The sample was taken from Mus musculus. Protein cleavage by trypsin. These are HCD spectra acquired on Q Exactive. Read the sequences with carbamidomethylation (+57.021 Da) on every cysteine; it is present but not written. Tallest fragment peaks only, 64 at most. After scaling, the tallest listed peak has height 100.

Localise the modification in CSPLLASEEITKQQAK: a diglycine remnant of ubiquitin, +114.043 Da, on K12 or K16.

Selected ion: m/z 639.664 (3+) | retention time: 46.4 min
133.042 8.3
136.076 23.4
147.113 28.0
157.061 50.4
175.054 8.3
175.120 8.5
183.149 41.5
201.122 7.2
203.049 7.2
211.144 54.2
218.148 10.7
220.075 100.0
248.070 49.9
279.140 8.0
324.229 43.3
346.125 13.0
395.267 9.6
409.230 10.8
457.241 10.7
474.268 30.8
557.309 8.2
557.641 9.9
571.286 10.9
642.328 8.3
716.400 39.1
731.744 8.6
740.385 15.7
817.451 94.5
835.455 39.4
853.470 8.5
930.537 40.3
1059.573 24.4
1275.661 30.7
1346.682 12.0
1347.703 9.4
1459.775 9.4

The peptide is CSPLLASEEITK[GG]QQAK; the site is K12. Ion(s) y1 at 147.113, y2 at 218.148 and y4 at 474.268: match for K12, no match for K16.

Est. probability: 0.99
Fragment annotation:
- y1 +K, 147.113
- y2 +A, 218.148
- y4 +QQ, 474.268
- y5 +K[GG], 716.400
- y6 +T, 817.451
- y6^2+, 409.230
- y7 +I, 930.537
- y8 +E, 1059.573
- y10 +SE, 1275.661
- y11 +A, 1346.682
- y12 +L, 1459.775
- y14^2+ +PL, 835.455
- y14^3+, 557.309
- b2 +CS, 248.070
- b5 +PLL, 571.286
- b6 +A, 642.328
- y2-NH3, 201.122
- y4-NH3, 457.241
- a1, 133.042
- a2, 220.075
- internal-PL-CO, 183.149
- internal-PL, 211.144
- internal-PLL, 324.229
- internal-SEE, 346.125
- internal-PLLA, 395.267
- y14^3+ isotope, 557.641